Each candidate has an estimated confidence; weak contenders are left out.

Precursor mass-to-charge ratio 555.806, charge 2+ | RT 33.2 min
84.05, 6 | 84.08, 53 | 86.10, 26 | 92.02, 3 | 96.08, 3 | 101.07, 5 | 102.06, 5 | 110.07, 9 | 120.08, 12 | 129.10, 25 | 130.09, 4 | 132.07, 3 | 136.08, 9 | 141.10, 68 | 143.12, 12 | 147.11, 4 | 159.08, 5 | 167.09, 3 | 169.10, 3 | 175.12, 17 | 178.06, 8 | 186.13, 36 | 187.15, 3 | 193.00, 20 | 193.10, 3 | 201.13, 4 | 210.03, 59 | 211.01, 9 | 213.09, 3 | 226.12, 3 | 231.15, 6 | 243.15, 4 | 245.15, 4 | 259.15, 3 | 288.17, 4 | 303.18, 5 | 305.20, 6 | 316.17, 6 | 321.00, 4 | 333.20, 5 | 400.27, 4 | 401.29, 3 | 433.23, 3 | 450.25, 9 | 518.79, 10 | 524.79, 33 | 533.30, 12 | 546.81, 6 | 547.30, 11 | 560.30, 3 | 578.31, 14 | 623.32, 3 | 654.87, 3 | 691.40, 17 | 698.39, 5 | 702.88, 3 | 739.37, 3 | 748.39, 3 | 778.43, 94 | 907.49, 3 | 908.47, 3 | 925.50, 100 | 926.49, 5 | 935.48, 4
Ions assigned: [(175.12, "y1 +R"), (303.18, "y2 +Q"), (450.25, "y3 +F"), (578.31, "y4 +Q"), (691.40, "y5 +L"), (778.43, "y6 +S"), (925.50, "y7 +F"), (186.13, "b1 +(cam)-K"), (333.20, "b2 +F"), (433.23, "y3-NH3"), (907.49, "y7-H2O"), (316.17, "b2-NH3"), (305.20, "a2"), (546.81, "parent-H2O²⁺"), (547.30, "parent-NH3²⁺"), (201.13, "internal SL"), (84.05, "imm. Q-NH3"), (84.08, "imm. K-NH3"), (86.10, "imm. L/I"), (101.07, "imm. Q"), (120.08, "imm. F")]
Interpretation: (cam)-KFSLQFQR
Assignment confidence: low, 55%
Alternatives: K(cam)FSLQFQR (very low, 30%)
The peaks do not settle the modification site.
Species: Mus musculus | Measured neutral mass: 1109.597 Da

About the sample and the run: Derived from Mus musculus. Cleavage enzyme: trypsin. The instrument was Orbitrap Eclipse, and the fragmentation method was HCD.